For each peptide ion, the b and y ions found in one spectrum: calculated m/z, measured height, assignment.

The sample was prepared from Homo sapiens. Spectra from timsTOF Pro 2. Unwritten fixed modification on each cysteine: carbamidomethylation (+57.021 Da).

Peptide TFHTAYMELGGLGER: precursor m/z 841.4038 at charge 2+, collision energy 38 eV
361.183: 200 y3+,
386.182: 656 b3+,
474.267: 102 y4+,
487.230: 228 b4+,
531.289: 179 y5+,
558.267: 172 b5+,
588.310: 1000 y6+,
701.394: 197 y7+,
721.330: 351 b6+,
830.437: 49 y8+,
852.371: 130 b7+,
961.477: 277 y9+,
981.413: 88 b8+,
1094.498: 39 b9+,
1124.541: 175 y10+,
1195.578: 42 y11+,
1296.625: 211 y12+,
1507.689: 214 b14+

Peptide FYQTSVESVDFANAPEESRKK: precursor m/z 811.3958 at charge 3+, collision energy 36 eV
311.139: 211 b2+,
431.309: 886 y3+,
437.243: 772 y7++,
439.198: 710 b3+,
529.783: 105 y9++,
540.245: 1000 b4+,
627.277: 377 b5+,
638.836: 842 y11++,
696.349: 263 y12++,
726.346: 509 b6+,
745.884: 114 y13++,
789.400: 614 y14++,
853.921: 667 y15++,
873.479: 175 y7+,
903.455: 790 y16++,
944.516: 684 y8+,
946.971: 579 y17++,
997.495: 562 y18++,
1058.559: 412 y9+,
1061.524: 640 y19++,
1129.596: 491 y10+,
1143.537: 430 b20++

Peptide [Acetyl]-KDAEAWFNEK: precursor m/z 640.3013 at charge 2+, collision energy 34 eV
276.155: 482 y2+,
286.140: 351 b2+,
357.177: 294 b3+,
390.198: 455 y3+,
486.219: 164 b4+,
537.267: 468 y4+,
557.257: 181 b5+,
723.346: 405 y5+,
743.336: 157 b6+,
794.383: 1000 y6+,
890.404: 147 b7+,
923.426: 40 y7+,
994.463: 465 y8+,
1004.447: 77 b8+,
1109.490: 311 y9+,
1133.490: 224 b9+

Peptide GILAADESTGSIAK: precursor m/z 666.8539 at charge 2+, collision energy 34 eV
284.197: 412 b3+,
355.234: 1000 b4+,
418.266: 229 y4+,
426.271: 353 b5+,
475.287: 541 y5+,
541.298: 182 b6+,
576.335: 71 y6+,
663.367: 347 y7+,
792.410: 553 y8+,
858.420: 394 b9+,
907.437: 583 y9+,
978.474: 871 y10+,
1049.511: 635 y11+,
1115.558: 341 b12+,
1162.595: 259 y12+

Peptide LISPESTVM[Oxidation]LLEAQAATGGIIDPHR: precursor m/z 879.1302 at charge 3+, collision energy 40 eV
227.175: 858 b2+,
314.207: 481 b3+,
409.231: 809 y3+,
483.262: 74 y9++,
524.258: 173 y4+,
618.328: 469 y12++,
637.342: 376 y5+,
718.368: 228 y14++,
728.383: 142 b7+,
750.426: 247 y6+,
774.910: 136 y15++,
807.447: 179 y7+,
827.451: 253 b8+,
864.469: 142 y8+,
965.516: 364 y9+,
974.486: 154 b9+,
1005.028: 444 y19++,
1036.553: 185 y10+,
1048.544: 271 y20++,
1087.570: 80 b10+,
1107.591: 1000 y11+,
1161.592: 716 y22++,
1200.654: 179 b11+,
1205.108: 593 y23++,
1400.734: 432 b13+

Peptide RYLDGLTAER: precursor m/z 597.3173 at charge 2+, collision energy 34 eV
304.162: 49 y2+,
320.172: 39 b2+,
375.199: 96 y3+,
433.256: 81 b3+,
476.246: 73 y4+,
548.283: 753 b4+,
589.330: 50 y5+,
605.304: 233 b5+,
646.352: 1000 y6+,
718.388: 163 b6+,
761.379: 234 y7+,
819.436: 194 b7+,
874.463: 184 y8+,
890.473: 178 b8+,
1019.516: 270 b9+,
1037.526: 269 y9+

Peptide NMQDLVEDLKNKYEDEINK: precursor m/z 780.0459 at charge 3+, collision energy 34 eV
503.282: 656 y4+,
576.780: 698 y9++,
618.309: 104 y5+,
697.370: 115 y11++,
747.352: 281 y6+,
754.883: 573 y12++,
819.404: 1000 y13++,
868.939: 115 y14++,
910.415: 448 y7+,
1038.510: 625 y8+,
1039.491: 510 b17++,
1047.023: 656 y17++

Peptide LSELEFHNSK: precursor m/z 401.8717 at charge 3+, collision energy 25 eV
234.145: 700 y2+,
316.661: 456 y5++,
330.166: 231 b3+,
348.188: 831 y3+,
485.247: 831 y4+,
545.762: 1000 y9++,
632.315: 381 y5+,
761.358: 725 y6+,
856.420: 413 b7+,
874.442: 575 y7+,
1003.484: 162 y8+